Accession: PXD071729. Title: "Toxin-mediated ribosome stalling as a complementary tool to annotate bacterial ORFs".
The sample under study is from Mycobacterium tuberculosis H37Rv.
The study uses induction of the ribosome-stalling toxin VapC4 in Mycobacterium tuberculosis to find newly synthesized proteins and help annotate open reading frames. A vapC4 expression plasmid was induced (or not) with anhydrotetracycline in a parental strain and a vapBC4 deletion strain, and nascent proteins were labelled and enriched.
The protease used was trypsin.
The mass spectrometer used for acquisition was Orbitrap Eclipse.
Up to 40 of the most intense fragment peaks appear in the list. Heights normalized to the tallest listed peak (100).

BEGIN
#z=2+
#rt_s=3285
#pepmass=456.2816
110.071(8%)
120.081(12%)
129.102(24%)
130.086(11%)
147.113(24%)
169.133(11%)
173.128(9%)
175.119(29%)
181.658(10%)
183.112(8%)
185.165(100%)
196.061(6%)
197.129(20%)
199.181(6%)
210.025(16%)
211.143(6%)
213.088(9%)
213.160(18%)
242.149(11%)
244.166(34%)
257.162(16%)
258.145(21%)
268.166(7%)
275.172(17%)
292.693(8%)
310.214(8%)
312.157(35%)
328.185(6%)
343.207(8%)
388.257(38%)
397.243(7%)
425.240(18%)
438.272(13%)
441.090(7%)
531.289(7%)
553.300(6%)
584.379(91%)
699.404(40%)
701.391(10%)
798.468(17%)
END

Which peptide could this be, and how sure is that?
IVDPVLQK (0.99)

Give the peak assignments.
129.102 -> y1-H2O, 130.086 -> y1-NH3, 147.113 -> y1, 169.133 -> int. PV-CO, 185.165 -> a2, 197.129 -> int. PV, 213.088 -> int. DP, 213.160 -> b2, 242.149 -> int. LQ, 244.166 -> y4 2+, 257.162 -> y2-H2O, 258.145 -> y2-NH3, 275.172 -> y2, 292.693 -> y5 2+, 310.214 -> int. PVL, 312.157 -> int. VDP, 328.185 -> b3, 388.257 -> y3, 397.243 -> a4, 425.240 -> b4, 438.272 -> int. PVLQ, 584.379 -> y5, 699.404 -> y6, 798.468 -> y7

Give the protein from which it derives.
Conserved protein (Rv0825c, O53836), residues 143 to 150.